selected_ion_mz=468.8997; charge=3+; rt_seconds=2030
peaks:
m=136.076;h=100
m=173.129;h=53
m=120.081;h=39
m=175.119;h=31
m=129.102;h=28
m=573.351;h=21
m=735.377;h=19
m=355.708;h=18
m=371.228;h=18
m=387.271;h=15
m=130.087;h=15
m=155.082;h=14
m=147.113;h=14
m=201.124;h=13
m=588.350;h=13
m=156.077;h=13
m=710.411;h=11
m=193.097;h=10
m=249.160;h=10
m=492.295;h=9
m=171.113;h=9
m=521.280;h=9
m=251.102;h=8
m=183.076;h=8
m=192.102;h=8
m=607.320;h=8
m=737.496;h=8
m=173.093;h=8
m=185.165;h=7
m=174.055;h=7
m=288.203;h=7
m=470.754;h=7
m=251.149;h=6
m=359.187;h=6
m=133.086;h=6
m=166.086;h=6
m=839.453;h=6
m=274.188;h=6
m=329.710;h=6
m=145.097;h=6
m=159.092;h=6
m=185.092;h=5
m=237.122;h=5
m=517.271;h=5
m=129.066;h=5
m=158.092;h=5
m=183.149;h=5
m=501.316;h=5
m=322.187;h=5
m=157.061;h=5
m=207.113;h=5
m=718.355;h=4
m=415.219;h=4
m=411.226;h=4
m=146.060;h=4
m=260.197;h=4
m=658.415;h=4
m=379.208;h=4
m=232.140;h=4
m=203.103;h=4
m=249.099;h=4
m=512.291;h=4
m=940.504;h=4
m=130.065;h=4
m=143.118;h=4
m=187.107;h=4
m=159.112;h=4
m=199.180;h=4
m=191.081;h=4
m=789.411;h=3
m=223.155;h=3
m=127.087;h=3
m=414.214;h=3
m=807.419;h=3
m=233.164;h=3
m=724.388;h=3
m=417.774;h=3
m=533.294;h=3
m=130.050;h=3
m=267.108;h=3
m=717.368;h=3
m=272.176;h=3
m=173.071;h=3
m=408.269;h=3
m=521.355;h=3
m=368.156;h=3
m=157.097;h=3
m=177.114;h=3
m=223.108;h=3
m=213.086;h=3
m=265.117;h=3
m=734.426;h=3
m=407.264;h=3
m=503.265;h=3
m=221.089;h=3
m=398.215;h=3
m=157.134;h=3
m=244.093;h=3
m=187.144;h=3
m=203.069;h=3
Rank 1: EAYTTEHWLVR [99%]
Modifications: none
Calculated monoisotopic mass: 1403.6834 Da
Matched intensity: 31%
Bond coverage: 8 of 10
Taxon: Mus musculus
Peptide ends: one end was not made by the enzyme
Order not shown by the fragments: E1-Y3
Identified fragments:
imm Y	136.076
y1-NH3	158.092
imm W	159.092
a2	173.093
y1	175.119
b2-H2O	183.076
y2	274.188
y5 2+	355.708
int TEH	368.156
y3	387.271
y6-H2O 2+	411.226
y7 2+	470.754
y8 2+	521.280
y4	573.351
y5	710.411
y6	839.453
y7	940.504

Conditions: The origin of the sample is Mus musculus. The study examines how loss of complex I subunit NDUFS4, in a mouse model of Leigh syndrome, affects complex I structure, assembly and function. This dataset gives label-free relative quantification of proteins in kidney mitochondrial membranes from wild-type and ndufs4 knockout littermates, with repeated injections of one sample per genotype. Digestion enzyme: trypsin. These are HCD spectra acquired on Q Exactive HF.